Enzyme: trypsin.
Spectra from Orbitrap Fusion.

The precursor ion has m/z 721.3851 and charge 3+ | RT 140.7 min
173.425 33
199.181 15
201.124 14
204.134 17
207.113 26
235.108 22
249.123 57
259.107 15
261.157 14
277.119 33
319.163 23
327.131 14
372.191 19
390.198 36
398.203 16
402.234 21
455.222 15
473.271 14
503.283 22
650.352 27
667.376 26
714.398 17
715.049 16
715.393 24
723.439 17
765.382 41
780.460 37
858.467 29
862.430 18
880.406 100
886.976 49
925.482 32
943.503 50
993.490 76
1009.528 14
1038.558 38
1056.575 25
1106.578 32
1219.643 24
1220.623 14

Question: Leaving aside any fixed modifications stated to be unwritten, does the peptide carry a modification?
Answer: Yes, this peptide carries deamidation on N18.

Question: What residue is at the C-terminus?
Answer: Lysine, i.e. K.

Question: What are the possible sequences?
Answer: EFLGPGDKVLLIDDFLAN[+0.9840]GK (high, 99%)

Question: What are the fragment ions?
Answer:
204.134	y2
319.163	y3
503.283	y5
650.352	y6
765.382	y7
880.406	y8
993.490	y9
1106.578	y10
1219.643	y11
858.467	y16 2+
277.119	b2
390.198	b3
943.503	b9
1056.575	b10
886.976	b16 2+
259.107	b2-H2O
372.191	b3-H2O
925.482	b9-H2O
1038.558	b10-H2O
249.123	a2
715.393	precursor-H2O 3+
327.131	int(GPGD)
398.203	int(PGDK)

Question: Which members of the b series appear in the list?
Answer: b2, b3, b9, b10 and b16.

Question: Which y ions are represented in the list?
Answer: y2, y3, y5, y6, y7, y8, y9, y10, y11 and y16.

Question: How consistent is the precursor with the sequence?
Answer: The theoretical value, m/z 721.3842, yields a relative error of +1.3 ppm.